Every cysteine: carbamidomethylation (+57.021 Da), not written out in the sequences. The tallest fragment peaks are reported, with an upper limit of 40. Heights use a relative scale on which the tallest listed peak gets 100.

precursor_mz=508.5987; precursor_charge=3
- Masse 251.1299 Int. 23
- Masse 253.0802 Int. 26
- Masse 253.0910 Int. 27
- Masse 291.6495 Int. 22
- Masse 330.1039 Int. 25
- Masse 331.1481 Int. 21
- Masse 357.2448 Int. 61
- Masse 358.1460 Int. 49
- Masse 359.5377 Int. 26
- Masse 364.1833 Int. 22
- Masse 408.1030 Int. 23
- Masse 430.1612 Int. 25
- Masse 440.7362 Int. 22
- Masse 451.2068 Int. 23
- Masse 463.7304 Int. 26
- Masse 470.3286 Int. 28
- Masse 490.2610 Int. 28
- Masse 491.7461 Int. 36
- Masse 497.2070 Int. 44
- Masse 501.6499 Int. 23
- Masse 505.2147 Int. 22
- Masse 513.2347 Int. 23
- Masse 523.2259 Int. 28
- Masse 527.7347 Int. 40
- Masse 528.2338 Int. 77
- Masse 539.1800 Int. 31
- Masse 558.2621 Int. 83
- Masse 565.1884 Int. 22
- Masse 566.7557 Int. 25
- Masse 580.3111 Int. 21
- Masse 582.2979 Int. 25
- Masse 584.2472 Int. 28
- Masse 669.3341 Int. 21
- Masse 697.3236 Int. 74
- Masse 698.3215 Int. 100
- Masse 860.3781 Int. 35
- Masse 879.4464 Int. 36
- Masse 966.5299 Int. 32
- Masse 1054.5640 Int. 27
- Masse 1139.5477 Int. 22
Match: GHYISPFHDIPLK
Probability: 60%
Fragment annotation: y3+ = 357.24; b3+ = 358.15; internal YIS = 364.18; y4+ = 470.33; internal PFHD = 497.21; b9++ = 527.73; b5+ = 558.26; y8+ = 966.53

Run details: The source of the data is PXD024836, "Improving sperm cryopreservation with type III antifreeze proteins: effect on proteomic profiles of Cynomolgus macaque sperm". Recorded for this sample: organism: Macaca fascicularis; material: sperm. Protein digestion was performed with trypsin. Tandem mass spectra were obtained on timsTOF Pro.